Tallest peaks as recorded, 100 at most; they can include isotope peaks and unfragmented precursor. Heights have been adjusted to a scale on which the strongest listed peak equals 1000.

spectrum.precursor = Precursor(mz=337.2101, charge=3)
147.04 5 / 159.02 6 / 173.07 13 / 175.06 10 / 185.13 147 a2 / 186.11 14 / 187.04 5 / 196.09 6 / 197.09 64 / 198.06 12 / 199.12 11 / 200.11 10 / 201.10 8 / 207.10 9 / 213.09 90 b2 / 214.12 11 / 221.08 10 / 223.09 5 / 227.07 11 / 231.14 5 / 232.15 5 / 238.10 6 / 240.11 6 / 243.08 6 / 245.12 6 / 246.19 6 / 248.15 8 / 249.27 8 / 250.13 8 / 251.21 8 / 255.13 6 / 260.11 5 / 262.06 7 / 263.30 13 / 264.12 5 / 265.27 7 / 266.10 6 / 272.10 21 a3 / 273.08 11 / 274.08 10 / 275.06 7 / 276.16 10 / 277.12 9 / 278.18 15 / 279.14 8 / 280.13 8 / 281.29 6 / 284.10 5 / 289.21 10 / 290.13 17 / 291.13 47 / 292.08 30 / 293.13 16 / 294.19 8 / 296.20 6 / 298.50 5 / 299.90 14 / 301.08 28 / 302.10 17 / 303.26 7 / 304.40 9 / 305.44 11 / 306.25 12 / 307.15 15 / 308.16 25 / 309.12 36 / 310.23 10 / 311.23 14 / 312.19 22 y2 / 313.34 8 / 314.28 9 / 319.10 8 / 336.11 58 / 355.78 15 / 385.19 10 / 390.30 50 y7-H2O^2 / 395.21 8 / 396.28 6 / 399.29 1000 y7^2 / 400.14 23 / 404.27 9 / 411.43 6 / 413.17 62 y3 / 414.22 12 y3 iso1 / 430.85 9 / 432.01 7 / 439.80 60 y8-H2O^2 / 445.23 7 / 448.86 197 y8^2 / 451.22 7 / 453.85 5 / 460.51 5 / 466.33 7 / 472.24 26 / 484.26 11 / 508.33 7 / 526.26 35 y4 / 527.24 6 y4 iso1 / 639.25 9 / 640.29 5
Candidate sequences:
  IVSALLTHR (99%)
Precursor error: +0.5 ppm
Intensity explained: 63%
Backbone bonds with an ion: 5 of 8
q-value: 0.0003
From protein: WW domain-containing protein (TCDM_04339, V5BQZ1)
Residues: 671-679
Precursor neutral mass: 1008.608 Da
Order not fixed by the main ion series: S3-L5, H8-R9

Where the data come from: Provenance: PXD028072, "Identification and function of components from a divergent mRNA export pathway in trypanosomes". Taxon: Trypanosoma cruzi Dm28c. Sample conditions: strain: Dm28c; treatment: pull-down bait TcSub2. Digestion of the proteins employed trypsin. Measurements were performed with LTQ Orbitrap XL ETD as the instrument. MS2 resolution: low (0.5 m/z tolerance).